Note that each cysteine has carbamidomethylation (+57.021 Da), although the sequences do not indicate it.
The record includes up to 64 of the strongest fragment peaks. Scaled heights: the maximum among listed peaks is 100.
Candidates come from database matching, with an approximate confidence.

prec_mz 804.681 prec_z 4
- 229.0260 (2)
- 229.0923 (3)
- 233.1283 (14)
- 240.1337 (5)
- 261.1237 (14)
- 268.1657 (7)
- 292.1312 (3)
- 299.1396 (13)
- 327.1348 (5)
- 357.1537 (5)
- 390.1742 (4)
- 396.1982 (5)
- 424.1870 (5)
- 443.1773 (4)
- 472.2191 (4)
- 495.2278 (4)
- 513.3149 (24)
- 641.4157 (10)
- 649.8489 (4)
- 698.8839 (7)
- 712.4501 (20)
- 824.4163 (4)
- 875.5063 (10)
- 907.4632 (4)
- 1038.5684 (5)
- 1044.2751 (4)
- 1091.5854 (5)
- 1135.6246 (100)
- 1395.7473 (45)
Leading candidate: YYQQKPVALINNQFLPYPYYAKPAAVR, probable
Calculated mass: 3214.6968 Da
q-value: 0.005
Protein match: Kappa-casein (CSN3, P02668)
Residues: 63-89
Species: Bos taurus
Termini: one end was not made by the enzyme
Peak identities:
- 229.0260 (2) = none
- 229.0923 (3) = NN internal
- 233.1283 (14) = PY-CO internal
- 240.1337 (5) = PAA internal
- 261.1237 (14) = PY internal
- 268.1657 (7) = PVA internal
- 292.1312 (3) = YQ internal
- 299.1396 (13) = a2
- 327.1348 (5) = b2
- 357.1537 (5) = NNQ internal
- 390.1742 (4) = none
- 396.1982 (5) = none
- 424.1870 (5) = YPY internal
- 443.1773 (4) = none
- 472.2191 (4) = none
- 495.2278 (4) = PYYA internal
- 513.3149 (24) = y5
- 641.4157 (10) = y6
- 649.8489 (4) = y11++
- 698.8839 (7) = none
- 712.4501 (20) = y7
- 824.4163 (4) = none
- 875.5063 (10) = y8
- 907.4632 (4) = b7
- 1038.5684 (5) = y9
- 1044.2751 (4) = none
- 1091.5854 (5) = b9
- 1135.6246 (100) = y10
- 1395.7473 (45) = y12

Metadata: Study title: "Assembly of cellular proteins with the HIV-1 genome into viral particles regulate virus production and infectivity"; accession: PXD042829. Organism: Homo sapiens. Conditions of this sample: strain: Jurkat Flp-In T-REx; material: GFP-trap immunoprecipitate from cell lysate. Enzymatic digestion was performed using trypsin. The instrument in this experiment was Q Exactive. Fragment peaks have been charge-reduced to 1+ wherever their charge could be determined.